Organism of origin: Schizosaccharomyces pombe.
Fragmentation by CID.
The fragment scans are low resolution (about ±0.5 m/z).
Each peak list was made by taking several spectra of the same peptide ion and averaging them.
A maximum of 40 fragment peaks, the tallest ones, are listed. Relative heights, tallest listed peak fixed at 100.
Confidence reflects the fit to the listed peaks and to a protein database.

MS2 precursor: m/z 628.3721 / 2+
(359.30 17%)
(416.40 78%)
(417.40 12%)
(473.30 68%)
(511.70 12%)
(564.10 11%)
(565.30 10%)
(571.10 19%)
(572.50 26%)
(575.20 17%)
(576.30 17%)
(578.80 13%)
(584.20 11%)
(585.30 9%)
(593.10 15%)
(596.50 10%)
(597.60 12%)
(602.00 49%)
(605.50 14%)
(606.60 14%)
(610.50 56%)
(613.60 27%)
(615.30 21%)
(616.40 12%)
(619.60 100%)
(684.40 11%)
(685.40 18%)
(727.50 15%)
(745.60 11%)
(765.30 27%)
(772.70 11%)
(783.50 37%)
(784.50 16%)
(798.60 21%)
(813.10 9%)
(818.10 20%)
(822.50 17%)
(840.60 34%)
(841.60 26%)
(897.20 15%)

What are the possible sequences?
ISSAVILVGGPSR
Conf.: 99%
Other possibilities: -

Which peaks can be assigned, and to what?
619.60 prec-H2O^2, 416.40 y4, 473.30 y5, 783.50 b8, 840.60 b9, 572.50 y6, 798.60 y8, 685.40 y7, 822.50 b9-H2O, 359.30 y3 or b4, 784.50 b8 iso1, 417.40 y4 iso1, 684.40 b7

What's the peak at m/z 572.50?
The ion at m/z 572.50 is y6, corresponding to the last 6 residues (VGGPSR), charge 1+.

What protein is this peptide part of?
Probable mannose-1-phosphate guanyltransferase (SPBC13G1.02, O60064), residues 2 to 14.

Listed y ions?
y4, y5, y6, y7 and y8.

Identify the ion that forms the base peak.
The annotation at m/z 619.60 is prec-H2O^2, which stands for the whole peptide after loss of water.